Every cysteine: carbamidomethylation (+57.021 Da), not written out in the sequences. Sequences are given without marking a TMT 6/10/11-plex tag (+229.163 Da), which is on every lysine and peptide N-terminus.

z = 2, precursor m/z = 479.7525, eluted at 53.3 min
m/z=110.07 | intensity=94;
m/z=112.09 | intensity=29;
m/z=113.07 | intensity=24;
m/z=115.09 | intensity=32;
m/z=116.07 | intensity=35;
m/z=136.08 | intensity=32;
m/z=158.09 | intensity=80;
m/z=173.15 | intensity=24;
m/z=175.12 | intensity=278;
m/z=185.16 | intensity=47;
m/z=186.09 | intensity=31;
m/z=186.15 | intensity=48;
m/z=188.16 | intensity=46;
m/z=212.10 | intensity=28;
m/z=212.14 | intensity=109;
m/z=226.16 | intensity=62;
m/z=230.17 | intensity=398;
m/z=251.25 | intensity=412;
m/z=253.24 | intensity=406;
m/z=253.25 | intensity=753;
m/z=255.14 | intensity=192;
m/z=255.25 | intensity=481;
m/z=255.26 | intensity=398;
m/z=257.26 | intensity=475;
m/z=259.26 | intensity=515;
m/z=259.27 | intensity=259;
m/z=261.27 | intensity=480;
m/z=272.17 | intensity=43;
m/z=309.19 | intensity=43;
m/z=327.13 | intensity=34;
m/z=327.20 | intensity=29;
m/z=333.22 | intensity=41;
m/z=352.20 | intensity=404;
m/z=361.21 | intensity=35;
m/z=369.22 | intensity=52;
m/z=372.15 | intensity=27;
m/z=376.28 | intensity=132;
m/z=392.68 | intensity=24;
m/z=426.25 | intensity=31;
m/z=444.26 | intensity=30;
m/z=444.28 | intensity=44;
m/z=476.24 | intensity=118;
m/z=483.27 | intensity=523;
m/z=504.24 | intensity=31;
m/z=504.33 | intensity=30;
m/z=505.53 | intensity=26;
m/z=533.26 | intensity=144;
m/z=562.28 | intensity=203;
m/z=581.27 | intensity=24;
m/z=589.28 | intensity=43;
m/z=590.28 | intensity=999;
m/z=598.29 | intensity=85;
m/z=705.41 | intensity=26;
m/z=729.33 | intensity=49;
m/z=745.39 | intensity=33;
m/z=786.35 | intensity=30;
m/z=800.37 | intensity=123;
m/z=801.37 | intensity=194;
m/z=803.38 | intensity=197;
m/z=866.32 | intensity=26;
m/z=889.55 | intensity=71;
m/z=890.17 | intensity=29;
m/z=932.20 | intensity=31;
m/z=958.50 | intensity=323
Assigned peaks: 175.12 (y1 +R), 272.17 (y2 +P), 369.22 (y3 +P), 426.25 (y4 +G), 483.27 (y5 +G), 598.29 (y6 +D), 361.21 (b1 +M), 476.24 (b2 +D), 533.26 (b3 +G), 590.28 (b4 +G), 158.09 (y1-17), 255.14 (y2-17), 352.20 (y3-17), 581.27 (y6-17), 333.22 (a1), 562.28 (a4), 958.50 (precursor), 212.10 (GGP internal), 327.13 (DGGP internal), 112.09 (Imm-R-17), 230.17 (intact tag)
Peptide: MDGGPPR (prob. 0.99)
Modifications: only the fixed ones
Monoisotopic mass: 957.4905 Da
Taxon: Mytilus galloprovincialis
Measured neutral mass: 957.490 Da
Residues whose order the peaks leave open: none

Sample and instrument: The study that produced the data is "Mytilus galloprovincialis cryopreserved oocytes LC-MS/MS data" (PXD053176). The specimen is from Mytilus galloprovincialis. Sample conditions: material: oocytes; multiplexed conditions: seawater control, DMSO 1.5 M, ethylene glycol 1.5 M, each cryoprotectant with flash freezing or monitored slow freezing; fraction: 2. The sample was digested using trypsin. The instrument in this experiment was LTQ Orbitrap Elite.